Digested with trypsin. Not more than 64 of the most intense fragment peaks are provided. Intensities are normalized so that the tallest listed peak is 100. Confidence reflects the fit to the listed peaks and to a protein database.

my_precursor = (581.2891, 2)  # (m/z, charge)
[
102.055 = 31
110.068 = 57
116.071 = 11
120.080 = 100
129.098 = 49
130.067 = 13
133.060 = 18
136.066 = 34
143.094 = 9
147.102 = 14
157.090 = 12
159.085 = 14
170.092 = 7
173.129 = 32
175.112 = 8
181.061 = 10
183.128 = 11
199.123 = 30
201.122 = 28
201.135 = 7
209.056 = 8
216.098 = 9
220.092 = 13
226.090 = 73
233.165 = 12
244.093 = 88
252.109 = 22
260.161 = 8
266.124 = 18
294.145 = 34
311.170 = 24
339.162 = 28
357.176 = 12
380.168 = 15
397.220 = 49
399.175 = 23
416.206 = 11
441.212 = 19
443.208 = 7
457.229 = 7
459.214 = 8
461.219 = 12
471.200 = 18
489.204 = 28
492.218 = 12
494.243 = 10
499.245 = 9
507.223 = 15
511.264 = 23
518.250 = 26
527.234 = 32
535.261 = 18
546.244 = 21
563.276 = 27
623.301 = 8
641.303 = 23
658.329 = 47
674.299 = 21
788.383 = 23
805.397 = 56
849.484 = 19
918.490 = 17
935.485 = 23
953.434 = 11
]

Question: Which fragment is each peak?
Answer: y2 +QL at 260.161; y3 +H at 397.220; y4 +N at 511.264; y5 +F at 658.329; y6 +F at 805.397; y7 +L at 918.490; b2 +EN at 244.093; b3 +L at 357.176; y4-17 at 494.243; y5-17 at 641.303; y6-17 at 788.383; b3-18 at 339.162; b8-17^2 at 507.223; a1 at 102.055; a2 at 216.098; int NHQ at 380.168; int FNH at 399.175; int FNHQ at 527.234; int FFNH at 546.244; imm. F at 120.080

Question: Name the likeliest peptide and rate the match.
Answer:
  ENLFFNHQL (99%)

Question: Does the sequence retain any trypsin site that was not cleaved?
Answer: It has none.